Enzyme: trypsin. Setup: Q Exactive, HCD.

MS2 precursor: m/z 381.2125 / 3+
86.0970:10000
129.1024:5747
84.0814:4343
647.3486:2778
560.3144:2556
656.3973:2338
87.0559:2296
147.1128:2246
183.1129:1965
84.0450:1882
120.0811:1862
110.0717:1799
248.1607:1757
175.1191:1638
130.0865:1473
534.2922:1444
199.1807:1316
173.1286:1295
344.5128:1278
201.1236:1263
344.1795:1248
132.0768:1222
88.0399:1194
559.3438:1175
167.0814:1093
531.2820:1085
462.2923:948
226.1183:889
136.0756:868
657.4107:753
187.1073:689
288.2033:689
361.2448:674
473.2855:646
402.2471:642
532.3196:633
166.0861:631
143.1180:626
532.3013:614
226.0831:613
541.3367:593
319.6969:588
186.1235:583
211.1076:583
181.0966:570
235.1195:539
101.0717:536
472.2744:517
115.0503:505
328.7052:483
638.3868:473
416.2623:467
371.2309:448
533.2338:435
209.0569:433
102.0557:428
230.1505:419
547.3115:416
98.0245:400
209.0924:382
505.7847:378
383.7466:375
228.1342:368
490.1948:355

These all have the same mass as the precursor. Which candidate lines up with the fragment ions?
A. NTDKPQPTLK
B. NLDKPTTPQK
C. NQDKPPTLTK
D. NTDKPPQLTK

C, namely NQDKPPTLTK.

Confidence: 99%
Ions assigned: 84.0450 = Q-17 immonium, 84.0814 = K-17 immonium, 86.0970 = L/I immonium, 87.0559 = a1, 88.0399 = D immonium, 101.0717 = Q immonium, 129.1024 = y1-18, 130.0865 = y1-17, 147.1128 = y1, 226.0831 = b2-17, 230.1505 = y2-18, 248.1607 = y2, 319.6969 = y6-18^2, 328.7052 = y6^2, 361.2448 = y3, 383.7466 = y7-18^2, 462.2923 = y4, 505.7847 = y9-17^2, 541.3367 = y5-18, 559.3438 = y5, 638.3868 = y6-18, 656.3973 = y6